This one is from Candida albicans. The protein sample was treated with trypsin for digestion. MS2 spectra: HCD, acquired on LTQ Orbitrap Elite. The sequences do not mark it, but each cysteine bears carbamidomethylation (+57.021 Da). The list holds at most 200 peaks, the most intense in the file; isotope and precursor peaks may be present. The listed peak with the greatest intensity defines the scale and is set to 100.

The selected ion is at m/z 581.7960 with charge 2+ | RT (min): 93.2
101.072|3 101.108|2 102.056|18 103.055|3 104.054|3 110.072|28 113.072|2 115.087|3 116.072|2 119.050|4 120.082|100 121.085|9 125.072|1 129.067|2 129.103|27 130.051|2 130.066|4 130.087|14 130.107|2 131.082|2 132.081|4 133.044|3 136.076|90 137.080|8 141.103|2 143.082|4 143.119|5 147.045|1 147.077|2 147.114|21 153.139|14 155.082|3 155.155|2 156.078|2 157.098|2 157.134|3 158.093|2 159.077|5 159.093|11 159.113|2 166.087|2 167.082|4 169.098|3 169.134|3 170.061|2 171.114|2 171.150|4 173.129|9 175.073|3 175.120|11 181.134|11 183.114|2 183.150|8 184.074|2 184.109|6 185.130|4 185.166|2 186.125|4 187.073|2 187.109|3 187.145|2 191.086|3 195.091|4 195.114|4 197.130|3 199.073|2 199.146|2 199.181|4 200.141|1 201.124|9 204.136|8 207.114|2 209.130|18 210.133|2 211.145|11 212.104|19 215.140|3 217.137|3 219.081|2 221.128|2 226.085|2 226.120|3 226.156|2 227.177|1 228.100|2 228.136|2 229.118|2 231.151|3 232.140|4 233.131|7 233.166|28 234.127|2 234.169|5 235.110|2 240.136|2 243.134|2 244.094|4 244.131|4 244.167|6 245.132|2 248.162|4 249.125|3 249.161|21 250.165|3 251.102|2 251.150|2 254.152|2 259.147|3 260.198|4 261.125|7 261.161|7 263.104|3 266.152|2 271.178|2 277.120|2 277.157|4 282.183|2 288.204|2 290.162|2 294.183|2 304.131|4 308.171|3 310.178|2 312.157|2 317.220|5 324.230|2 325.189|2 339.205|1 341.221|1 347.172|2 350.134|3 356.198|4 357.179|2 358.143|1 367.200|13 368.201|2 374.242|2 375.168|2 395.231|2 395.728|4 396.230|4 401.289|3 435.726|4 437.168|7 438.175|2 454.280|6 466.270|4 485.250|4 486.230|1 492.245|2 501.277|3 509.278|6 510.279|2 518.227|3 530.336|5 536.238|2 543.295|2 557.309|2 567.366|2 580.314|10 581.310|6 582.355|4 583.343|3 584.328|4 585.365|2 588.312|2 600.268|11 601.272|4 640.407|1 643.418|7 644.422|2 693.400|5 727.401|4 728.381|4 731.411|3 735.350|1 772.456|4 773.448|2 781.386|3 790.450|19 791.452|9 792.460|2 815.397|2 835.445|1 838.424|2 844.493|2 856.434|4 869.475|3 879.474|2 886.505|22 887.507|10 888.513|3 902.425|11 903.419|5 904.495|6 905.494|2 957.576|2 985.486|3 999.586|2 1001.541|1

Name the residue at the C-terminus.
Lysine, written K.

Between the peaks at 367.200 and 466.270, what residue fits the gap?
It works out to 99.070, which fits valine (V) (residue mass 99.068).

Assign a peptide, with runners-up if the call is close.
FLSSFDVYGK (0.95)

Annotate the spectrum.
147.114 is y1 | 204.136 is y2 | 367.200 is y3 | 466.270 is y4 | 815.397 is y7 | 902.425 is y8 | 261.161 is b2 | 129.103 is y1-H2O | 130.087 is y1-NH3 | 186.125 is y2-H2O | 187.109 is y2-NH3 | 233.166 is a2 | 350.134 is int SFD | 437.168 is int SSFD | 101.108 is imm(K) | 120.082 is imm(F) | 136.076 is imm(Y) | 121.085 is imm(F) iso1 | 137.080 is imm(Y) iso1 | 234.169 is a2 iso1 | 368.201 is y3 iso1 | 438.175 is int SSFD iso1

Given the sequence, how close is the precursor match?
Error +5.9 ppm vs. calculated m/z 581.7926.

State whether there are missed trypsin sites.
Zero missed sites.